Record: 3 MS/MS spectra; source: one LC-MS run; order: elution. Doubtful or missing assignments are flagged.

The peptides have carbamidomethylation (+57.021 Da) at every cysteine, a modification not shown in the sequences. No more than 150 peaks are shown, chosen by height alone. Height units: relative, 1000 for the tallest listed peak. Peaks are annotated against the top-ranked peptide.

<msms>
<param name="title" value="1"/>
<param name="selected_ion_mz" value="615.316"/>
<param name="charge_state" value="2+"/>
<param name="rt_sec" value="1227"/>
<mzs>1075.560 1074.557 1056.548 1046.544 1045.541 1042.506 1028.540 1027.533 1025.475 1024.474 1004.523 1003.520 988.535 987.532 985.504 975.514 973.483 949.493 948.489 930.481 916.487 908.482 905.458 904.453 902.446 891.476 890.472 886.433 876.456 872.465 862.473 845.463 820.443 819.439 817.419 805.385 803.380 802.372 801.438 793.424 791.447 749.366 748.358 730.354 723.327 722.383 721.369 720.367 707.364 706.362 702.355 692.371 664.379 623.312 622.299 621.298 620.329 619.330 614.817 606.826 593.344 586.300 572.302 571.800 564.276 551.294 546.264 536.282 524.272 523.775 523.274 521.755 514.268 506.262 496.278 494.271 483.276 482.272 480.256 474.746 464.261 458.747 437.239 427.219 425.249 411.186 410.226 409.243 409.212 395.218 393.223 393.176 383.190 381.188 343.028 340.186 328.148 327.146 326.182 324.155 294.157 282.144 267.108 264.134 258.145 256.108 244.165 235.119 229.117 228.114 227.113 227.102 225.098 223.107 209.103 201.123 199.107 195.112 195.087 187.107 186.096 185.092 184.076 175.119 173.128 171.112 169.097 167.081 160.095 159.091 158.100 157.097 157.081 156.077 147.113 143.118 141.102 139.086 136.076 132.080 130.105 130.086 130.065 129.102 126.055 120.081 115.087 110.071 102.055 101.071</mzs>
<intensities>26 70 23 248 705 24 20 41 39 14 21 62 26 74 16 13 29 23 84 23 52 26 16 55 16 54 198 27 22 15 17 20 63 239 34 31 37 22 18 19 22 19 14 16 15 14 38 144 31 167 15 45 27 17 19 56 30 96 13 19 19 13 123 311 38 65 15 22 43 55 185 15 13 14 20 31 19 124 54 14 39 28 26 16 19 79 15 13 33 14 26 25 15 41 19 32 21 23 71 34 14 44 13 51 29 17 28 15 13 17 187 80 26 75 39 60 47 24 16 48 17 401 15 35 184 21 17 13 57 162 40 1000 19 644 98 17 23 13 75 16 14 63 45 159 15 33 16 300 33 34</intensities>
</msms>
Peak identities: 156.077 [y_1] | 227.113 [y_2] | 326.182 [y_3] | 425.249 [y_4] | 482.272 [y_5] | 619.330 [y_6] | 706.362 [y_7] | 819.439 [y_8] | 410.226 [y_8++] | 948.489 [y_9] | 474.746 [y_9++] | 1045.541 [y_10] | 523.274 [y_10++] | 571.800 [y_11++] | 185.092 [b_2] | 282.144 [b_3] | 411.186 [b_4] | 748.358 [b_7] | 805.385 [b_8] | 904.453 [b_9] | 1003.520 [b_10] | 1074.557 [b_11] | 209.103 [y_2-H2O] | 801.438 [y_8-H2O] | 930.481 [y_9-H2O] | 1027.533 [y_10-H2O] | 514.268 [y_10-H2O++] | 167.081 [b_2-H2O] | 264.134 [b_3-H2O] | 393.176 [b_4-H2O] | 506.262 [b_5-H2O] | 730.354 [b_7-H2O] | 886.433 [b_9-H2O] | 985.504 [b_10-H2O] | 1056.548 [b_11-H2O] | 157.097 [a_2] | 383.190 [a_4] | 720.367 [a_7] | 876.456 [a_9] | 143.118 [VA-CO internal] | 171.112 [VA internal] | 173.128 [IS-CO internal] | 195.087 [HG internal] | 195.112 [PP internal] | 199.107 [PE-CO internal] | 201.123 [IS internal] | 225.098 [SH internal] | 227.102 [PE internal] | 294.157 [HGV internal] | 324.155 [PPE internal] | 340.186 [PEI internal] | 381.188 [SHGV internal] | 393.223 [HGVV internal] | 427.219 [PEIS internal] | 437.239 [PPEI internal] | 524.272 [PPEIS internal] | 564.276 [PEISH internal] | 621.298 [PEISHG internal] | 102.055 [imm E] | 110.071 [imm H] | 157.081 [y_1 iso1] | 158.100 [a_2 iso1] | 186.096 [b_2 iso1] | 228.114 [y_2 iso1] | 483.276 [y_5 iso1] | 523.775 [y_10++ iso1] | 572.302 [y_11++ iso1] | 620.329 [y_6 iso1] | 622.299 [PEISHG internal iso1] | 707.364 [y_7 iso1] | 721.369 [a_7 iso1] | 820.443 [y_8 iso1] | 905.458 [b_9 iso1] | 949.493 [y_9 iso1] | 1004.523 [b_10 iso1] | 1028.540 [y_10-H2O iso1] | 1046.544 [y_10 iso1] | 1075.560 [b_11 iso1]
Sequence: SPPEISHGVVAH [99%]
Chemical formula: C54H84N16O17 | Explained intensity: 74% | Neutral mass: 1228.617 Da

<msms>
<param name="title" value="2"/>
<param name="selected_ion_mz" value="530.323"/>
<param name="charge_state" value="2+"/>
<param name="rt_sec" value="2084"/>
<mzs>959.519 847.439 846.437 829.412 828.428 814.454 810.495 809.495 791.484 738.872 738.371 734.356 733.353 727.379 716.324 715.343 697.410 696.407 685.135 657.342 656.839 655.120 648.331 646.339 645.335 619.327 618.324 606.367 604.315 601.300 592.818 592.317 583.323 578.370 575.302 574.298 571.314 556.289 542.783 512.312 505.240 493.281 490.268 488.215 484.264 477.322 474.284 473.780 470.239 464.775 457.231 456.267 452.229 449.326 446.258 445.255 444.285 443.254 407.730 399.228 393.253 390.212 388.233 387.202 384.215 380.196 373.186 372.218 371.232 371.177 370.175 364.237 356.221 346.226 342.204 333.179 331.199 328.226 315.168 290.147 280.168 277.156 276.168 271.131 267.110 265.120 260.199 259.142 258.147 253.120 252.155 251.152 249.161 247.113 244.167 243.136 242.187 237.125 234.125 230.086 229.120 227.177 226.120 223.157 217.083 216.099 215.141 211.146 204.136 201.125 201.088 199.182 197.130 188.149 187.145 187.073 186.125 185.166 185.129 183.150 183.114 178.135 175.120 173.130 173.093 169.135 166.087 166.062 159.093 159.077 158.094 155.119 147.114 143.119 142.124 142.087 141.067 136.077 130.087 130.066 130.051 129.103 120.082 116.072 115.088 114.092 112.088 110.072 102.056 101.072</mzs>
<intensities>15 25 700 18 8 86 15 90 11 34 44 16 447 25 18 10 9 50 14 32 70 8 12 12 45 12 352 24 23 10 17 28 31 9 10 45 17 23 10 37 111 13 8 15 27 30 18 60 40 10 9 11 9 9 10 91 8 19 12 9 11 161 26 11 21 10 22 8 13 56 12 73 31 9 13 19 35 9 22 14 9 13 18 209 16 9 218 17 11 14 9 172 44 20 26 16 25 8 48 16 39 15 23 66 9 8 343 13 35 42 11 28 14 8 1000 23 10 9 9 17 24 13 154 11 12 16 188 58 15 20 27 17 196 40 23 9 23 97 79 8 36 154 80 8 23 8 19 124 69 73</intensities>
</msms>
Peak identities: 147.114 [y_1] | 204.136 [y_2] | 333.179 [y_3] | 470.239 [y_4] | 583.323 [y_5] | 696.407 [y_6] | 809.495 [y_7] | 473.780 [y_8++] | 251.152 [b_2] | 364.237 [b_3] | 477.322 [b_4] | 129.103 [y_1-H2O] | 130.087 [y_1-NH3] | 186.125 [y_2-H2O] | 315.168 [y_3-H2O] | 452.229 [y_4-H2O] | 791.484 [y_7-H2O] | 464.775 [y_8-H2O++] | 346.226 [b_3-H2O] | 223.157 [a_2] | 449.326 [a_4] | 102.056 [imm E] | 110.072 [imm H] | 252.155 [b_2 iso1] | 474.284 [y_8++ iso1] | 697.410 [y_6 iso1] | 810.495 [y_7 iso1]
Sequence: LHLLLHEGK [90%]
Chemical formula: C49H82N14O12 | Explained intensity: 18% | Neutral mass: 1058.631 Da

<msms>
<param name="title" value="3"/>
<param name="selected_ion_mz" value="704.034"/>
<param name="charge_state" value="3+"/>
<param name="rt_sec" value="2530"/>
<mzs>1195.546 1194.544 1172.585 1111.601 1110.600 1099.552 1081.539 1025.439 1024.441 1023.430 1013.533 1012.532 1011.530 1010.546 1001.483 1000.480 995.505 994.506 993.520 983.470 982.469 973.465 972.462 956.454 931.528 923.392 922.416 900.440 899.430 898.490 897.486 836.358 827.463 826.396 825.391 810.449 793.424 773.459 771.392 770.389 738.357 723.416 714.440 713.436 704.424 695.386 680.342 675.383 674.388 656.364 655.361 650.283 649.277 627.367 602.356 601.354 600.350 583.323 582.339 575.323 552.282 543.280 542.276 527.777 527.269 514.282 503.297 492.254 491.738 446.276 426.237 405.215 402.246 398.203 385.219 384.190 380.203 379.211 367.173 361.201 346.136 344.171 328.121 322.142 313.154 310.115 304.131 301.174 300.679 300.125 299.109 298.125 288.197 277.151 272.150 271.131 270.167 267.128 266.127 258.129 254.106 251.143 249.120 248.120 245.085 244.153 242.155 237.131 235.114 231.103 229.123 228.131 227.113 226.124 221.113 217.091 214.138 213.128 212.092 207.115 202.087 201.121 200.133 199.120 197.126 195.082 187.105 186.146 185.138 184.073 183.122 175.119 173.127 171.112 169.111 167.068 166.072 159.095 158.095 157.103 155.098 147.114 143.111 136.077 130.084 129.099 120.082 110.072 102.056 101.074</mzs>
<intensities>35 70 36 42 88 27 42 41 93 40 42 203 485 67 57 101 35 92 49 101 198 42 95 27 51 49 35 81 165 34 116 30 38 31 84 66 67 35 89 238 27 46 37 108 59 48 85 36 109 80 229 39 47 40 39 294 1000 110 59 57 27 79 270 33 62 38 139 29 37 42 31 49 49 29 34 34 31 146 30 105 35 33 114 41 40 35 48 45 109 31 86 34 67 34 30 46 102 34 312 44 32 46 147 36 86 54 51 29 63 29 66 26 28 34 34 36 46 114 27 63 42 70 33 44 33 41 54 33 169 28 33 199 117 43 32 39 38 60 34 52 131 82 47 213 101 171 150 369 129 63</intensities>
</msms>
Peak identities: 175.119 [y_1] | 402.246 [y_3] | 503.297 [y_4] | 600.350 [y_5] | 300.679 [y_5++] | 713.436 [y_6] | 810.449 [y_7] | 897.486 [y_8] | 1011.530 [y_9] | 1110.600 [y_10] | 266.127 [b_2] | 379.211 [b_3] | 542.276 [b_4] | 655.361 [b_5] | 770.389 [b_6] | 899.430 [b_7] | 1000.480 [b_8] | 1099.552 [b_9] | 158.095 [y_1-NH3] | 385.219 [y_3-NH3] | 582.339 [y_5-H2O] | 583.323 [y_5-NH3] | 793.424 [y_7-NH3] | 993.520 [y_9-H2O] | 994.506 [y_9-NH3] | 361.201 [b_3-H2O] | 982.469 [b_8-H2O] | 491.738 [b_8-H2O++] | 1081.539 [b_9-H2O] | 514.282 [a_4] | 627.367 [a_5] | 313.154 [PTN internal] | 405.215 [QLY internal] | 426.237 [IPTN internal] | 102.056 [imm E] | 110.072 [imm H] | 136.077 [imm Y] | 267.128 [b_2 iso1] | 543.280 [b_4 iso1] | 601.354 [y_5 iso1] | 602.356 [y_5 iso2] | 656.364 [b_5 iso1] | 714.440 [y_6 iso1] | 771.392 [b_6 iso1] | 898.490 [y_8 iso1] | 900.440 [b_7 iso1] | 983.470 [b_8-H2O iso1] | 995.505 [y_9-NH3 iso1] | 1001.483 [b_8 iso1] | 1012.532 [y_9 iso1] | 1013.533 [y_9 iso2] | 1111.601 [y_10 iso1]
Sequence: HQLYIDETVNSN[Ammonia-loss]IPTNLR [75%]
Neutral mass: 2109.080 Da

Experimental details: Species listed for the study: Homo sapiens and Mycobacterium tuberculosis H37Rv. Recorded for this sample: material: exhaled breath condensate; extract: total protein, trypsin digest. For digestion, trypsin was used. Measured on Q Exactive HF-X.